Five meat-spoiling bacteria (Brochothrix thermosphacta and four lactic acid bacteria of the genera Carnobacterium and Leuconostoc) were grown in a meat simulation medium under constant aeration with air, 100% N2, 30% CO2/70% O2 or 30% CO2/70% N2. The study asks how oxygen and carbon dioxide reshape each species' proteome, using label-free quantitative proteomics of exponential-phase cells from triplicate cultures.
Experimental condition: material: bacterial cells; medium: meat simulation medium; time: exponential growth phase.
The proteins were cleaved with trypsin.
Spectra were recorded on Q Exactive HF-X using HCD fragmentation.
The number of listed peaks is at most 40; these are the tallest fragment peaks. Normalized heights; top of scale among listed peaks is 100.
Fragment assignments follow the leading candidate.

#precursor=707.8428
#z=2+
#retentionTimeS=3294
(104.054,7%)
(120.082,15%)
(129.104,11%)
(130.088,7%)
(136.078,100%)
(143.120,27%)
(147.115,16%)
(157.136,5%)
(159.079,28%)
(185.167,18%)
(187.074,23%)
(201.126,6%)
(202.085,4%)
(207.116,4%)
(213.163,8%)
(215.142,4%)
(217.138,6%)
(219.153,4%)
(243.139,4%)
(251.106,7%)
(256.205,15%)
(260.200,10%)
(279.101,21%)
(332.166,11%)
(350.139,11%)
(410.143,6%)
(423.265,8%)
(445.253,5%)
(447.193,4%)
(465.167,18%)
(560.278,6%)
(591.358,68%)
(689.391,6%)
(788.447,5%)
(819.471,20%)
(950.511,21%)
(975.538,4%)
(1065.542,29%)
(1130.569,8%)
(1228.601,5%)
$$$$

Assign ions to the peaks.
{"136.078": "Imm-Y", "591.358": "y5", "1065.542": "y9", "159.079": "a2", "187.074": "b2", "279.101": "internal-YD", "950.511": "y8", "819.471": "y7", "465.167": "b4", "147.115": "y1", "129.104": "y1-18", "350.139": "b3", "332.166": "internal-PAY", "260.200": "y2", "423.265": "y3", "104.054": "Imm-M", "130.088": "y1-17", "251.106": "internal-YD-28", "410.143": "internal-YDM", "445.253": "internal-PAYI", "1228.601": "y10", "447.193": "internal-DPAY"}

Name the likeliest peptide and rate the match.
#1 DAYDMLDPAYIK [secure]